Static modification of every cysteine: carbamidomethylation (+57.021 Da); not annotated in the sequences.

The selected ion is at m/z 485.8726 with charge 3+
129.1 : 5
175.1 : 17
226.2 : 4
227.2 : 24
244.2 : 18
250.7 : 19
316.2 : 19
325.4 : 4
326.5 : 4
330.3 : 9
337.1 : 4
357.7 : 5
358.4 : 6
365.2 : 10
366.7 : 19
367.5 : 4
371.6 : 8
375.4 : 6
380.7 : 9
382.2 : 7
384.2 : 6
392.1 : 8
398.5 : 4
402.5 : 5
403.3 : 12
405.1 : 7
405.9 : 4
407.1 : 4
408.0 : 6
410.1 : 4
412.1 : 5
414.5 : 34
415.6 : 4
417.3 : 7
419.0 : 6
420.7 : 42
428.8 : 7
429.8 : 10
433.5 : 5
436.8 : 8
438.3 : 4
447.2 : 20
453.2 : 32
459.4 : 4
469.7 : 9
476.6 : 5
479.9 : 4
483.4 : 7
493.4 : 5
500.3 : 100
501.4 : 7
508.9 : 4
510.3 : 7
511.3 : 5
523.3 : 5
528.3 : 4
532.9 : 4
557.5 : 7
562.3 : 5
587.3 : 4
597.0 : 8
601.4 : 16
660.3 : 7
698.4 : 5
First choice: RSNQPDCLET(+79.97)R
How sure: fairly confident, 95%
PTMs: phosphorylation on T10
Error: -0.9 ppm
Intensity explained: 45%
Organism: Homo sapiens
Precursor neutral mass: 1454.596 Da
Order taken from the database: R1-S2, N3-D6, L8-T10
Identified fragments: 175.1 y1 +R, 244.2 b2 +RS, 698.4 b6, 429.8 b7(2+) +C, 500.3 y4-H3PO4, 250.7 y4-H3PO4(2+), 660.3 y5-H3PO4, 601.4 y10-H3PO4(2+), 227.2 b2-NH3, 420.7 b7-H2O(2+), 129.1 a1, 453.2 precursor-H3PO4(3+), 501.4 y4-H3PO4 13C

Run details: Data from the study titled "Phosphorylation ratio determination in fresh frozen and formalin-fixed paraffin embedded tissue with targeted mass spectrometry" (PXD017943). In terms of species, the sample is from Homo sapiens. Conditions of this sample: material: fresh frozen brain tissue; clinical group: glioblastoma multiforme. The mass spectrometer was Orbitrap Fusion Lumos. Fragments were measured at unit resolution, so match them within 0.5 m/z.